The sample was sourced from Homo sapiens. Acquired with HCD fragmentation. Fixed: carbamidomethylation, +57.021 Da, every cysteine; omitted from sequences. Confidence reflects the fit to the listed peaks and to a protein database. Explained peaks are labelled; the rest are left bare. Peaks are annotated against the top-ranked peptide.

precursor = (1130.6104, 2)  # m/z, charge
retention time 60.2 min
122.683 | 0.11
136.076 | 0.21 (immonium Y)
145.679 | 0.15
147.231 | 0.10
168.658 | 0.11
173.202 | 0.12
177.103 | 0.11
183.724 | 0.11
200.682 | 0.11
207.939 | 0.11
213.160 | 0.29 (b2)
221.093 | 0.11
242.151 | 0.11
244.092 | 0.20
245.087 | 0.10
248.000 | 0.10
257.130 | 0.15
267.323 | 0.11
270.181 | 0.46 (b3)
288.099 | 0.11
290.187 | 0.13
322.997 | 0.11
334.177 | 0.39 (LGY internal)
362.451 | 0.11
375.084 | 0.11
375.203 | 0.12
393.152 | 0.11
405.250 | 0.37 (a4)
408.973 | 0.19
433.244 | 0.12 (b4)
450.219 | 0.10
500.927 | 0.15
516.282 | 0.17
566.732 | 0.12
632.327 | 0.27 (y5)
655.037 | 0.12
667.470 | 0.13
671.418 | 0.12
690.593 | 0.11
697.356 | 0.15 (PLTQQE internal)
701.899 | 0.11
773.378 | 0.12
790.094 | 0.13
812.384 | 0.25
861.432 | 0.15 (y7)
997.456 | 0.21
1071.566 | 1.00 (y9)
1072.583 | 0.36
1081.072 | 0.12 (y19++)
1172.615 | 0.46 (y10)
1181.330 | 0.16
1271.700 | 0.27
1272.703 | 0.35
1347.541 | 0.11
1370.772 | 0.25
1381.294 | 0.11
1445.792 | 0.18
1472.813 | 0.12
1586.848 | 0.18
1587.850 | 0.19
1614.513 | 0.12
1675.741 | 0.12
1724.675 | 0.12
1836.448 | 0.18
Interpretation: VLGYLQDTVVTPLTQQEDIK
Posterior probability: 99%
Formula: C101H166N24O34 | Monoisotopic mass: 2259.1998 Da | Precursor error: +2.8 ppm | Bond coverage: 8 of 19 | Source protein: Exocyst complex component 4 (EXOC4, Q96A65) | Organism: Homo sapiens | Measured neutral mass: 2259.206 Da | Stretches of unproven order: L5-V10, P12-L13, T14-Q15, Q16-K20